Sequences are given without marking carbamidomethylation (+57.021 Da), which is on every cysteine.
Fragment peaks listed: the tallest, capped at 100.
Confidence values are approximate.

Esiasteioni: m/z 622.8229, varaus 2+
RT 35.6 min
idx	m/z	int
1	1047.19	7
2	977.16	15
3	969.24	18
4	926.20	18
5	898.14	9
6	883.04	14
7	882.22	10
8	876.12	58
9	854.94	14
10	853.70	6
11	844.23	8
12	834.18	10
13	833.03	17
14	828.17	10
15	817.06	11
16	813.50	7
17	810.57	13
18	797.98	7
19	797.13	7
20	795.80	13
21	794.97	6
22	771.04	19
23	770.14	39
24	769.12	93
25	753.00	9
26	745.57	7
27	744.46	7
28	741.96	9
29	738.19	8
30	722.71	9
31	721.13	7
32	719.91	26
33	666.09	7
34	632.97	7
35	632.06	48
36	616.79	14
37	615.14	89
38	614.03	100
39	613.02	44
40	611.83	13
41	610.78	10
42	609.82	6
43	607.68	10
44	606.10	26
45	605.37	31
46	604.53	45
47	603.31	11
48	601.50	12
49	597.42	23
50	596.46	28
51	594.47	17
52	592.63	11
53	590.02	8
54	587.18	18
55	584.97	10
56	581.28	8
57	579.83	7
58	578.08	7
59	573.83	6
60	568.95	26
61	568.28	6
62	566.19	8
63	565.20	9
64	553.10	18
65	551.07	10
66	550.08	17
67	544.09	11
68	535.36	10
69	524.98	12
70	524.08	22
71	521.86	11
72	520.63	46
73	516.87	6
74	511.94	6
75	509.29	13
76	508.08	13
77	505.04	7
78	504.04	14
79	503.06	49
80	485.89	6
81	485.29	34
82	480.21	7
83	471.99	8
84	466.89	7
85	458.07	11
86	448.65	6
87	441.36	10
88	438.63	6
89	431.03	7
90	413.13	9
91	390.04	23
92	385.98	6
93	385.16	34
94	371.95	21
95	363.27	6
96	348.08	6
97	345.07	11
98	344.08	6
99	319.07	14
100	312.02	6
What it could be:
  GFASIHEIASGR (99%)
Cleavages seen: 8 of 11
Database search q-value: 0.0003
Observed mass: 1243.631 Da
Residues whose order the peaks leave open: G1-F2, S10-R12
Annotation: 319.07 is y3 | 385.16 is y7++ | 390.04 is y4 | 458.07 is b5-H2O | 485.29 is y9++ | 503.06 is y5 | 504.04 is y5 isotope | 520.63 is y10++ | 613.02 is b6 | 632.06 is y6 | 632.97 is y6 isotope | 769.12 is y7 | 770.14 is y7 isotope | 882.22 is y8 | 926.20 is b9 | 969.24 is y9

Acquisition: Proteins were digested with trypsin. Fragmentation = CID. Fragment masses are of low resolution, good to about 0.5 m/z.